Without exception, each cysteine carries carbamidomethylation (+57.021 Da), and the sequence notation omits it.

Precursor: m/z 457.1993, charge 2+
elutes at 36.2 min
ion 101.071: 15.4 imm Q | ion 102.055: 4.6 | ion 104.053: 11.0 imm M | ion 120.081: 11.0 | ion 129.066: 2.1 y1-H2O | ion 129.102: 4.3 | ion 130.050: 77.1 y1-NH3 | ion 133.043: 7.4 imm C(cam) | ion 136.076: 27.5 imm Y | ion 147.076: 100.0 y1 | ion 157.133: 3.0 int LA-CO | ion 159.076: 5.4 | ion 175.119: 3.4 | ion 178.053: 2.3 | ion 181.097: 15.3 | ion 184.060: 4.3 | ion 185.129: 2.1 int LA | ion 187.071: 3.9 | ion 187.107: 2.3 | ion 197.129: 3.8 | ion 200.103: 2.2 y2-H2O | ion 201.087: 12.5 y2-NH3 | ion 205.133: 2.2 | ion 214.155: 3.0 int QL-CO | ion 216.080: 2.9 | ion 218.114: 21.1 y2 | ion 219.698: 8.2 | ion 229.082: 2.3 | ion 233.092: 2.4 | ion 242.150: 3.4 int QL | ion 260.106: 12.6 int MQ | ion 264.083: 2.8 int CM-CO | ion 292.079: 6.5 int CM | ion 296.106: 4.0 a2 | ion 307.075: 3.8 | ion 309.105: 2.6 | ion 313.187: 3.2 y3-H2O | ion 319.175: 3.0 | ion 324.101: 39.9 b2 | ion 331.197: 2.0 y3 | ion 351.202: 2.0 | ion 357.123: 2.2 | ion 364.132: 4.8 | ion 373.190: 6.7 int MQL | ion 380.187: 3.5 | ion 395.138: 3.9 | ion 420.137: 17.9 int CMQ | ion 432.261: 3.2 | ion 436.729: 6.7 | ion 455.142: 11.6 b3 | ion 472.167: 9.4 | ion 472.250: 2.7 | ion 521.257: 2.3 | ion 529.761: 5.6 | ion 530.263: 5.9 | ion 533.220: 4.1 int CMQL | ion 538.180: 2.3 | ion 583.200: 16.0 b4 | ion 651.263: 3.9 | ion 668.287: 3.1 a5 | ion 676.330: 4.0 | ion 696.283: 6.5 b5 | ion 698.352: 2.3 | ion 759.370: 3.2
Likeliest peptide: YCMQLAQ, probability 95%
Modified residues: only the fixed ones; Precursor error: +0.8 ppm; Matched intensity: 73%; Bond coverage: 5 of 6; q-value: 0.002; Taxon: Homo sapiens

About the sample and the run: The sample analysed here came from Homo sapiens. Conditions of this sample: material: skin epidermis. Enzyme: trypsin. The instrument in this experiment was Q Exactive; ions were fragmented by HCD.